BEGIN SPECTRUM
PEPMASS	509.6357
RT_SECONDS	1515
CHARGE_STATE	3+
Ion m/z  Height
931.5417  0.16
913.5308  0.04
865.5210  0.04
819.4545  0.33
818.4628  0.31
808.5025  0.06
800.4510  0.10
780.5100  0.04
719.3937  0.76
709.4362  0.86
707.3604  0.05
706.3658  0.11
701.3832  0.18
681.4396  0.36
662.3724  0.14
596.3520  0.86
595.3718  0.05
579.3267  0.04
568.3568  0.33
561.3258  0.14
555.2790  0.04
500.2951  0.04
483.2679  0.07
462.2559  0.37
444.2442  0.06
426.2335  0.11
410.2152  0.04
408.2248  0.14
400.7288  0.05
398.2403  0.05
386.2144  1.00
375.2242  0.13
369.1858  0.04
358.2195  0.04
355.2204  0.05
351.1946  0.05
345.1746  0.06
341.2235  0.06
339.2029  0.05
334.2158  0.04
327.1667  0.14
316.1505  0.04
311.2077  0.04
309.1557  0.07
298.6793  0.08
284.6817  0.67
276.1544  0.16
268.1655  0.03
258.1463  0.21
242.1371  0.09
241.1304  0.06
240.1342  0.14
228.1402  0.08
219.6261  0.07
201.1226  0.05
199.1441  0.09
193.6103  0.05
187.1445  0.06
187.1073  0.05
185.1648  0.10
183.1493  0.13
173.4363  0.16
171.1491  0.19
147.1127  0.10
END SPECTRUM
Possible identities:
1) TRQPILVGTVSVEK, 99%
Modified residues: none; Formula: C67H119N19O21; Theoretical neutral mass: 1525.8828 Da; Precursor error: +1.6 ppm; Intensity explained: 71%; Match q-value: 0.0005; Taxon: Clostridioides difficile; Residues whose order the peaks leave open: T1-Q3
Peak labels:
  147.1127 y1
  187.1073 int. VS
  193.6103 b3²⁺
  201.1226 int. TV
  241.1304 b2-NH3
  242.1371 b4²⁺
  258.1463 y2-H2O
  276.1544 y2
  298.6793 b5²⁺
  316.1505 int. SVE
  339.2029 int. QPI
  345.1746 int. GTVS
  351.1946 y7-H2O²⁺
  355.2204 b6²⁺
  358.2195 a3
  369.1858 b3-NH3
  375.2242 y3
  386.2144 b3
  400.7288 y8-H2O²⁺
  444.2442 y4-H2O
  462.2559 y4
  483.2679 b4
  561.3258 y5
  568.3568 a5
  579.3267 b5-NH3
  596.3520 b5
  662.3724 y6
  681.4396 a6
  701.3832 y7-H2O
  709.4362 b6
  719.3937 y7
  780.5100 a7
  800.4510 y8-H2O
  808.5025 b7
  818.4628 y8
  865.5210 b8
  913.5308 y9-H2O
  931.5417 y9

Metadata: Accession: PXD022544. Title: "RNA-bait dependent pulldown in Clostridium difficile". The sample material stems from Clostridioides difficile 630. Enzymatic digestion was performed using trypsin. Data were collected with HCD fragmentation on Orbitrap Fusion.